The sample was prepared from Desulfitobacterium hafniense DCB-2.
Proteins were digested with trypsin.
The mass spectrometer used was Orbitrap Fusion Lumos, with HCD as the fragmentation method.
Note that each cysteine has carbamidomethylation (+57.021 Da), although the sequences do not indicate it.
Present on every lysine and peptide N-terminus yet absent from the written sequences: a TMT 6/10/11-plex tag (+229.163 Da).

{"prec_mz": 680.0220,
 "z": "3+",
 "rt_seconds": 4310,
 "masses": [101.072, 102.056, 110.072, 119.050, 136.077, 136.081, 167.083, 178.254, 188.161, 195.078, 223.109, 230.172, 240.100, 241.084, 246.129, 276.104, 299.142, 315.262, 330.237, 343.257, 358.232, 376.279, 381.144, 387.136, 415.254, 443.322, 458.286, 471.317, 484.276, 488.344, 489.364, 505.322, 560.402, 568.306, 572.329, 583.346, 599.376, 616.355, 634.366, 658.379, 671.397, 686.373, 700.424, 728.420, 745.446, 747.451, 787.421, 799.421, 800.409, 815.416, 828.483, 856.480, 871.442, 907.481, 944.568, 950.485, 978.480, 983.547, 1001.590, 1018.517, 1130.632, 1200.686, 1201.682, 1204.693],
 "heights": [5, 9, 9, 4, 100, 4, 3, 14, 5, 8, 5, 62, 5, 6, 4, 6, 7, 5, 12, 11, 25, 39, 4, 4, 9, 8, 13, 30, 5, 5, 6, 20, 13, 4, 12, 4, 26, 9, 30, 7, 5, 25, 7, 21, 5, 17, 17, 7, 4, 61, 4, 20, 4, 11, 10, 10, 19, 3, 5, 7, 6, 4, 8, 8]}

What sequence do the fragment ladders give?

The precursor appears at m/z 680.0220 with charge 3+; its neutral mass is 2037.044 Da.

y series, C-terminal end first, starting from the mass of water plus a proton (19.018):
y1 376.279: +357.261 = K(+229.16)
y2 505.322: +129.043 = E
y3 634.366: +129.044 = E
y4 747.451: +113.085 = L/I
y5 907.481: +160.030 = C(+57.02)
Remaining mass between the last y ion and MH+: 1130.57 = a gap that this step does not resolve

b ladder (N-terminus first), start = proton (1.007):
b 358.232: +357.225 = maybe Q, or A + G, after taking off the terminal +229.16; order not shown
b 471.317: +113.085 = L/I
b 599.376: +128.059 = Q
b 728.420: +129.044 = E
b 856.480: +128.060 = Q

Across the two ladders, b 856.480 to the complement of y 907.481: 275.10 = maybe M(+15.99) + Q; order not shown

Combined: [gap 357.225]LQEQ[gap 275.10]CLEEK. These steps give only the mass of each gap. I and L are not distinguished.

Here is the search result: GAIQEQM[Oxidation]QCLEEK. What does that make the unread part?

357.225 Da is [TMT6plex]-GA, whose residues add up to 357.222.
275.10 Da is M[Oxidation]Q, whose residues add up to 275.094.
The peptide's calculated mass is 2037.028 Da.

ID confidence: secure
Marked peaks: 230.17 intact tag | 376.28 y1 | 471.32 b3 | 634.37 y3 | 599.38 b4 | 358.23 b2 | 728.42 b5 | 856.48 b6 | 505.32 y2 | 747.45 y4 | 330.24 a2 | 907.48 y5 | 616.36 y3-H2O | 102.06 immonium E | 443.32 a3 | 700.42 a5 | 1018.52 y6-NH3 | 101.07 immonium Q | 828.48 a6